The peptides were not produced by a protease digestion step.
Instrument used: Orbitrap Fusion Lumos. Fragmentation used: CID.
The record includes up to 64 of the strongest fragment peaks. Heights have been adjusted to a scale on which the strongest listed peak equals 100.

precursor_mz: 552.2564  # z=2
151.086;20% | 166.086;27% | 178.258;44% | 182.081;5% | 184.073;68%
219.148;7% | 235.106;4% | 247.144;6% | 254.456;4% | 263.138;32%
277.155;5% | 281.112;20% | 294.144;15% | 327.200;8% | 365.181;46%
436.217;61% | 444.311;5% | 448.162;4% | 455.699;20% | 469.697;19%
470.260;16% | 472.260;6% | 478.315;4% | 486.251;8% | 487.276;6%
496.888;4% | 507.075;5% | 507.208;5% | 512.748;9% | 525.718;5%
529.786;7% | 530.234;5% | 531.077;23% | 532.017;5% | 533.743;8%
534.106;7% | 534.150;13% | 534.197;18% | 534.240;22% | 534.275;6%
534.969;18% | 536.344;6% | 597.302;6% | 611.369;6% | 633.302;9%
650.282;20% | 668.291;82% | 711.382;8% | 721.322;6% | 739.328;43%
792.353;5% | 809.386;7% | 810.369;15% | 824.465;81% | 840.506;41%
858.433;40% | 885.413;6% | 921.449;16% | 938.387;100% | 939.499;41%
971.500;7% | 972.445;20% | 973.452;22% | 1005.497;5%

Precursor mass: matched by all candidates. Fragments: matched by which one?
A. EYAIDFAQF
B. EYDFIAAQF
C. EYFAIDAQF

Answer: B (EYDFIAAQF).

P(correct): 99%
Peak identities: 166.086 = y1 +F | 294.144 = y2 +Q | 365.181 = y3 +A | 436.217 = y4 +A | 668.291 = b5 | 739.328 = b6 +A | 810.369 = b7 +A | 650.282 = b5-18 | 721.322 = b6-18 | 792.353 = b7-18
Looks chimeric with: VFDIHVIDF (2+), giving 247.144 = b2 | 281.112 = y2 | 711.382 = b6 | 824.465 = b7 | 858.433 = y7 | 1005.497 = y8